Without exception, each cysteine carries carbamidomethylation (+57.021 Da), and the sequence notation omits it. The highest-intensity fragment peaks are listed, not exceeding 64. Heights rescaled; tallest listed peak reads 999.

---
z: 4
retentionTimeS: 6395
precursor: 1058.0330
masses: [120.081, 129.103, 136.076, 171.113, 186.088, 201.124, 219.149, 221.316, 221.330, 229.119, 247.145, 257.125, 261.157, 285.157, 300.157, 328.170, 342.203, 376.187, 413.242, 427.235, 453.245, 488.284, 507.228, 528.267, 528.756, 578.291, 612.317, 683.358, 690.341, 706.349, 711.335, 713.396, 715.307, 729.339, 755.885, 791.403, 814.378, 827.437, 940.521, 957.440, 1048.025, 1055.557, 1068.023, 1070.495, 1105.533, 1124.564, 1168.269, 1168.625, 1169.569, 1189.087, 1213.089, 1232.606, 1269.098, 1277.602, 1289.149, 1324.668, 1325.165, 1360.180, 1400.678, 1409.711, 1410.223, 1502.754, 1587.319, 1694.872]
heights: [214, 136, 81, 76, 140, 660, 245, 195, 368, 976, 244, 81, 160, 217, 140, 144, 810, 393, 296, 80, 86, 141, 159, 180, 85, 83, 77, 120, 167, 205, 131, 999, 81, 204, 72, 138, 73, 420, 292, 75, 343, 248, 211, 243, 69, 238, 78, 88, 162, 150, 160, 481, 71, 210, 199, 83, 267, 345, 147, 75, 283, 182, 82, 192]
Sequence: DLIADSNPMVVANAVAALSEISESHPNSN[Deamidated]LLDLNPQNINK [55%]; else DLIADSNPMVVANAVAALSEISESHPN[Deamidated]SNLLDLNPQNINK [45%]
Same sequence; the site is what is uncertain.
Protein: AP-2 complex subunit beta (AP2B1, P63010) | Protein positions: 167-206
Explained peaks under the best match: 713.396 y6, 229.119 b2, 342.203 b3, 201.124 a2, 1232.606 y22^2+, 827.437 y7, 1360.180 y25^2+, 413.242 b4, 940.521 y8, 1055.557 y9, 1124.564 y20^2+, 285.157 int VAN, 1068.023 y19^2+, 729.339 b7, 1289.149 y23^2+, 1694.872 y15, 528.267 b5, 261.157 y2, 1189.087 y21^2+, 328.170 int PMV, 488.284 y4, 186.088 int AN, 300.157 y5-17^2+, 129.103 y1-18, 711.335 b7-18, 1168.625 y10, 453.245 int LNPQ, 1324.668 y24^2+, 1587.319 y30^2+, 257.125 int ANA, 427.235 int PMVV, 612.317 int PMVVAN, 171.113 int VA, 1409.711 y26^2+, 957.440 b9

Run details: The sample analysed here came from Homo sapiens. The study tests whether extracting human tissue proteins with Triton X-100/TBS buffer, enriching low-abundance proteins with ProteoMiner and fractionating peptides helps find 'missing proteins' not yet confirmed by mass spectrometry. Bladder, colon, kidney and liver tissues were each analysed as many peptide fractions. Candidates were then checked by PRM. Sample details: material: kidney tissue; method: LC-MS/MS, Q Exactive HF. The enzyme used for digestion was trypsin. Which fragmentation method? HCD.